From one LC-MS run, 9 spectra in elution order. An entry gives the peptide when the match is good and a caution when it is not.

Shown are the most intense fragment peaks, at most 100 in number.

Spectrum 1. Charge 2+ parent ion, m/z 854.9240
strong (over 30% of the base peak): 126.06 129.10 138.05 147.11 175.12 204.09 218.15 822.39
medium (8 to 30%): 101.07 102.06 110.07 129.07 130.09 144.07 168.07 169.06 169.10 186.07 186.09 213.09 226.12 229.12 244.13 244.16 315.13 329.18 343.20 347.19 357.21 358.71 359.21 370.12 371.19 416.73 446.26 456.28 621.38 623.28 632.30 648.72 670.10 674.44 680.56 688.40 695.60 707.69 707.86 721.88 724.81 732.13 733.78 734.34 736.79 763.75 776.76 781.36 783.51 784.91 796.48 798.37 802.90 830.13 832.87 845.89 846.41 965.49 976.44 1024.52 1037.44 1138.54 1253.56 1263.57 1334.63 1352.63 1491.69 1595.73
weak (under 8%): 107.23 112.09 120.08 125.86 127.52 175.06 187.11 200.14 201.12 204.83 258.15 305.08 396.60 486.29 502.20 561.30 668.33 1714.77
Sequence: not identified
Precursor neutral mass: 1707.833 Da

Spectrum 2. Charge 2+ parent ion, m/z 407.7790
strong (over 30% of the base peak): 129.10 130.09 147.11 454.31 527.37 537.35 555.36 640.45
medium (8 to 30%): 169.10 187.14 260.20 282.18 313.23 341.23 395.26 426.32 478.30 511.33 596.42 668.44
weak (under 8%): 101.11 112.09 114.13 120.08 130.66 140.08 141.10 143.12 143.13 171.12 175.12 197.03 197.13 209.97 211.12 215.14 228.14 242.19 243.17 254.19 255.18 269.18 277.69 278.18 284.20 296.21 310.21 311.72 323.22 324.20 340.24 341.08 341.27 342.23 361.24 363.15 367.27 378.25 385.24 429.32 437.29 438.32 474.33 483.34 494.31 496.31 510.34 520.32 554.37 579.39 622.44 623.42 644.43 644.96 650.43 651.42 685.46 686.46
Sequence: R[+14.0157]GILTLK
Chance of being right: 90%
Mods: methylation on R1
Calculated mass: 813.5436 Da
Share of listed intensity explained: 75%
Precursor neutral mass: 813.543 Da
Annotation: 101.11 = Imm-K, 129.10 = y1-18, 130.09 = y1-17, 143.13 = a1, 147.11 = y1, 187.14 = LT-28 internal, 197.13 = LT-18 internal, 211.12 = b2-17, 215.14 = LT internal, 228.14 = b2, 242.19 = y2-18, 243.17 = y2-17, 260.20 = y2, 269.18 = b5-18^2+, 278.18 = b5^2+, 284.20 = GIL internal, 313.23 = a3, 323.22 = b3-18, 324.20 = b3-17, 341.23 = b3, 361.24 = y3, 385.24 = GILT internal, 426.32 = a4, 437.29 = b4-17, 454.31 = b4, 474.33 = y4, 527.37 = a5, 537.35 = b5-18, 555.36 = b5, 640.45 = a6, 650.43 = b6-18, 668.44 = b6

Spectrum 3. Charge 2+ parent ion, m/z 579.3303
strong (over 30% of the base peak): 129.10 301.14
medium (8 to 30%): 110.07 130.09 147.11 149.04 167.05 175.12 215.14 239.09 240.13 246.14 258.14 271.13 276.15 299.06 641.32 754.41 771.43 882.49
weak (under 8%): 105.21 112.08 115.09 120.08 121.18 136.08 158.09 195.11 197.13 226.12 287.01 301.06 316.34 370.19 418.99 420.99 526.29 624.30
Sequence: [+27.9949]-EIVRDIKEK
Chance of being right: 90%
Mods: formylation on the N-terminus
Calculated mass: 1156.6452 Da
Share of listed intensity explained: 47%
Precursor neutral mass: 1156.646 Da
Annotation: 129.10 = y1-18, 130.09 = y1-17, 147.11 = y1, 258.14 = y2-18, 271.13 = b2, 276.15 = y2, 370.19 = b3, 526.29 = b4, 624.30 = b5-17, 641.32 = b5, 754.41 = b6, 771.43 = y6-17, 882.49 = b7

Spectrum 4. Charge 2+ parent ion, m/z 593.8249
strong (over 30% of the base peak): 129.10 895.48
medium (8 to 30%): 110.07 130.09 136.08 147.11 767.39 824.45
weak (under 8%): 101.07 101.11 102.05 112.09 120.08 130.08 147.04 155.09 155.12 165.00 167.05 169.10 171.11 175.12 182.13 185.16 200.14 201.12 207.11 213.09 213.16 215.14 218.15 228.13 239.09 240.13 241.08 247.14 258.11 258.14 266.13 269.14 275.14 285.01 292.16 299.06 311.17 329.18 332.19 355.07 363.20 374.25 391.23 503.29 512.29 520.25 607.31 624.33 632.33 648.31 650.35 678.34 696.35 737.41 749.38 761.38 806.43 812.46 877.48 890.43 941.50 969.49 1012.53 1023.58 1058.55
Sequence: YKASIAALEAK, carrying a sodium ion in place of a proton (+21.982 Da) at an undetermined site
Chance of being right: 90%
Precursor neutral mass: 1185.635 Da
Annotation: 101.11 = Imm-K, 129.10 = y1-18, 130.09 = y1-17, 136.08 = Imm-Y, 147.11 = y1, 200.14 = y2-18, 201.12 = y2-17, 218.15 = y2, 275.14 = b2-17, 292.16 = b2, 363.20 = b3, 503.29 = y10-18^2+, 512.29 = y10^2+, 607.31 = y6-17, 624.33 = y6, 737.41 = y7, 806.43 = y8-18, 824.45 = y8, 877.48 = y9-18, 895.48 = y9, 941.50 = a9, 969.49 = b9, 1023.58 = y10

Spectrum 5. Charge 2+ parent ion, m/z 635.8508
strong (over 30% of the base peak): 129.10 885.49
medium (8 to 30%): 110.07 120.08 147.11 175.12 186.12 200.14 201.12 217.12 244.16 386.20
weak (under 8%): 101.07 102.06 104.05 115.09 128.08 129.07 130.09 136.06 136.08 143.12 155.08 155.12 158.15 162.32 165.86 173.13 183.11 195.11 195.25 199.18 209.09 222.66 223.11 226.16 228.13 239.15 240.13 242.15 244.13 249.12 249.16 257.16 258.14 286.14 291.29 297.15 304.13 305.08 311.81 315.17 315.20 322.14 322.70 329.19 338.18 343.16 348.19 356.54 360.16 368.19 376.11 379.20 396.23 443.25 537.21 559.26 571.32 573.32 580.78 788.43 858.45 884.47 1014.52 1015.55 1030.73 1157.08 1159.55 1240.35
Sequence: AGKEPGLQIW[+15.9949]R
Chance of being right: 55%
Other possibilities: another sequence or form, 45%
Precursor neutral mass: 1269.687 Da
Annotation: 101.07 = a2, 102.06 = Imm-E, 129.07 = b2, 175.12 = y1, 239.15 = b3-18, 240.13 = b3-17, 257.16 = b3, 297.15 = GKE-18 internal, 315.17 = GKE internal, 360.16 = y2-17, 368.19 = b4-18, 386.20 = b4, 396.23 = PGLQ internal, 443.25 = y7^2+, 788.43 = y6, 885.49 = y7, 1014.52 = y8

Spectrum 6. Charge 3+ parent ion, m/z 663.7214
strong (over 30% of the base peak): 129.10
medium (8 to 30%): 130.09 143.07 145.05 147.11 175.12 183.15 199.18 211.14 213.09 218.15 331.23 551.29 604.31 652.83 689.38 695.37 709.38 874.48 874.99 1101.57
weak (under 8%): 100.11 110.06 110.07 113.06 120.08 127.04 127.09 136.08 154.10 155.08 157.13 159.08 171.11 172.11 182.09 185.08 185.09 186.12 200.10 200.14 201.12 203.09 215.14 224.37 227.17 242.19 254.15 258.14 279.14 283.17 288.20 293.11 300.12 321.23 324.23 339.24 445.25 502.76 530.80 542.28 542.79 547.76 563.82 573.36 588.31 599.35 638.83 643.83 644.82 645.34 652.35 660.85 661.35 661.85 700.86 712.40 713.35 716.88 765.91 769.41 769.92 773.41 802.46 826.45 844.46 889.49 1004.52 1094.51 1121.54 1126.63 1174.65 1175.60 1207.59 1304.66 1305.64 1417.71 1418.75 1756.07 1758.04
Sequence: VK[+14.0157]PLLNSIRHEDELLAK
Chance of being right: 90%
Mods: methylation on K2
Calculated mass: 1988.1419 Da
Share of listed intensity explained: 32%
Precursor neutral mass: 1988.142 Da
Annotation: 110.07 = Imm-H, 129.10 = y1-18, 130.09 = y1-17, 147.11 = y1, 200.14 = y2-18, 201.12 = y2-17, 218.15 = y2, 242.19 = b2, 321.23 = b3-18, 331.23 = y3, 339.24 = b3, 573.36 = y5, 769.41 = y13^2+, 769.92 = y13^2+ 13C, 773.41 = b13^2+, 874.48 = y15^2+

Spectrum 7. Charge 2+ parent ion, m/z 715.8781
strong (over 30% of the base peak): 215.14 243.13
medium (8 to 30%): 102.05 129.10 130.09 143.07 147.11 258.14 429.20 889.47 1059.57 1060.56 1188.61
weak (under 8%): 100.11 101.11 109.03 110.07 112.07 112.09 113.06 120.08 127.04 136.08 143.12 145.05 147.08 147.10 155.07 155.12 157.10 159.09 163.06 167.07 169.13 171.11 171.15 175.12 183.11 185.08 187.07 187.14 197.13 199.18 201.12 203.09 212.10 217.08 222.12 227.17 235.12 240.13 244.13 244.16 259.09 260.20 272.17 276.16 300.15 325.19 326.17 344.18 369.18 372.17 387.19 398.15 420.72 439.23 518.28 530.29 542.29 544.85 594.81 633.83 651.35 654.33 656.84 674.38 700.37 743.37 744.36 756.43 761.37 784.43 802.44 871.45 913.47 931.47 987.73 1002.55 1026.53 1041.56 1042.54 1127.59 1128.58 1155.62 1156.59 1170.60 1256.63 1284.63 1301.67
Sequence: unknown
Precursor neutral mass: 1429.742 Da

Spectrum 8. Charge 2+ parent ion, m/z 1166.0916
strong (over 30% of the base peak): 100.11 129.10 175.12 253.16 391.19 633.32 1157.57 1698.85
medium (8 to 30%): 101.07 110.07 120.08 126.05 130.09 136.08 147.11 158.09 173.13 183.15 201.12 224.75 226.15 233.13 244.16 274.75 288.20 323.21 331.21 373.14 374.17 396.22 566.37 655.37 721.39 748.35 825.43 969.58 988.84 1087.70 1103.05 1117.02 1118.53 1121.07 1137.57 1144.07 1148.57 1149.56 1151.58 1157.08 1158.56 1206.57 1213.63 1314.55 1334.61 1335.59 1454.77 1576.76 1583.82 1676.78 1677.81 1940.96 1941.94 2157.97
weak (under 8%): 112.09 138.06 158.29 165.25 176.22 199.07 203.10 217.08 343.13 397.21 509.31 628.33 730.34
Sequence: IRE[+14.0157]LETQISELQEDLESER
Chance of being right: 35%
Other possibilities: another sequence or form, 65%
Precursor neutral mass: 2330.169 Da
Annotation: 101.07 = Imm-Q, 112.09 = Imm-R-17, 158.09 = y1-17, 173.13 = IS-28 internal, 175.12 = y1, 199.07 = SE-18 internal, 201.12 = IS internal, 217.08 = SE internal, 253.16 = b2-17, 373.14 = QED internal, 374.17 = y3-17, 391.19 = y3, 396.22 = b3-17, 509.31 = b4-17, 633.32 = y5, 655.37 = b5, 730.34 = y6-18, 748.35 = y6, 1118.53 = y9, 1157.08 = precursor-18^2+, 1157.57 = precursor-17^2+, 1213.63 = b10, 1334.61 = y11, 1454.77 = b12, 1583.82 = b13, 1676.78 = y14, 1698.85 = b14, 1940.96 = b16

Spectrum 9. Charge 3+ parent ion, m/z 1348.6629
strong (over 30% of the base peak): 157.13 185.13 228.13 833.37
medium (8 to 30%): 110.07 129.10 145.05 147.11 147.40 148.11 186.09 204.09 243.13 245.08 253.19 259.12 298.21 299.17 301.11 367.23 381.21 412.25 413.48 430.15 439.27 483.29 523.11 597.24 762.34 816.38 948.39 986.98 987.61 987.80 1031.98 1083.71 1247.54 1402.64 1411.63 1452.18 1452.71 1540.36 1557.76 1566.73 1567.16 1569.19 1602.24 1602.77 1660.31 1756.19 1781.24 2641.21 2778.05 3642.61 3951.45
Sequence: ALINADELANDVAGAEALLDRHQ[+0.9840]EHKGEIDAHEDSFK isolated at M+1
Chance of being right: 55%
Other possibilities: ALINADELAN[+0.9840]DVAGAEALLDRHQEHKGEIDAHEDSFK isolated at M+1, 25%; ALINADELANDVAGAEALLDRHQEHKGEIDAHEDSFK isolated at M+2, 10%
Precursor neutral mass: 4042.967 Da (M+1 peak)
Annotation, taking the likeliest candidate: 110.07 = Imm-H, 129.10 = y1-18, 147.11 = y1, 157.13 = a2, 185.13 = b2, 186.09 = NA internal, 228.13 = IN internal, 243.13 = EL internal, 245.08 = DE internal, 298.21 = b3, 299.17 = INA internal, 301.11 = NAD internal, 381.21 = y3, 412.25 = b4, 430.15 = NADE internal, 483.29 = b5, 762.34 = y6, 833.37 = y7, 948.39 = y8, 1247.54 = y11, 1402.64 = y25^2+, 1452.18 = y26^2+, 1557.76 = y28-18^2+, 1566.73 = y28^2+, 1602.24 = y29^2+

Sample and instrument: Origin (species): Mus musculus. Protein digestion was performed with trypsin. For these measurements the instrument was Q Exactive HF and fragmentation was done by HCD.